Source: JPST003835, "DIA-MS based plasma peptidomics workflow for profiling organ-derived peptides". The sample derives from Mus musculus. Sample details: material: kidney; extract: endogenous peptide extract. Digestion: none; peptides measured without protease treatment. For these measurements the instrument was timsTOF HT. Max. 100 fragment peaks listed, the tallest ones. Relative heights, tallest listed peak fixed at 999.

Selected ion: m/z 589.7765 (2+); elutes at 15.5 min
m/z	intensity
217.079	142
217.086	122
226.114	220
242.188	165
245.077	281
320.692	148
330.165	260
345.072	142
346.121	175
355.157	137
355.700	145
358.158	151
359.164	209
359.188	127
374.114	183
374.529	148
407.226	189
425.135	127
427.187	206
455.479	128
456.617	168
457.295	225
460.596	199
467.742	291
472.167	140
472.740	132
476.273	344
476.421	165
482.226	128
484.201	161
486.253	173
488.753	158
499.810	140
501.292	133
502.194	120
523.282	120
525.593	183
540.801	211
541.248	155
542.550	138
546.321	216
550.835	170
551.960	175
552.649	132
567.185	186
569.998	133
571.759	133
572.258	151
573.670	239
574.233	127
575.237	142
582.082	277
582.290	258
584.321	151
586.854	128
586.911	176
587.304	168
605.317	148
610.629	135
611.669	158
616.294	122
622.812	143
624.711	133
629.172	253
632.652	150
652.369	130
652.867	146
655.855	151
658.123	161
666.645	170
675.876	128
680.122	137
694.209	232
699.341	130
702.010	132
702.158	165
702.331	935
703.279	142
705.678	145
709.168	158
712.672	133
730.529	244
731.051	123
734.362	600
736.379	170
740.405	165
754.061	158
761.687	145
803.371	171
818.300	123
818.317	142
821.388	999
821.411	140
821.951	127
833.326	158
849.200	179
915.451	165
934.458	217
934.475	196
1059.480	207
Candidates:
* DELSEEDKLT [99%]
Modified residues: none
Chemical formula: C48H79N11O23
Theoretical neutral mass: 1177.5350 Da
Matched intensity: 26%
Backbone bonds with an ion: 7 of 9
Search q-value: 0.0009
Organism: Mus musculus
Precursor neutral mass: 1177.538 Da
Order not fixed by the main ion series: D1-E2, K8-L9
Ion assignments: 217.079 -> a2 | 245.077 -> b2 | 330.165 -> a3 | 358.158 -> b3 | 359.164 -> y6-NH3^2 | 427.187 -> b4-H2O | 467.742 -> y8^2 | 476.273 -> y4 | 486.253 -> EDKL internal | 574.233 -> b5 | 587.304 -> y5-H2O | 605.317 -> y5 | 703.279 -> b6 | 734.362 -> y6 | 803.371 -> y7-H2O | 818.300 -> b7 | 821.388 -> y7 | 934.475 -> y8 | 1059.480 -> b9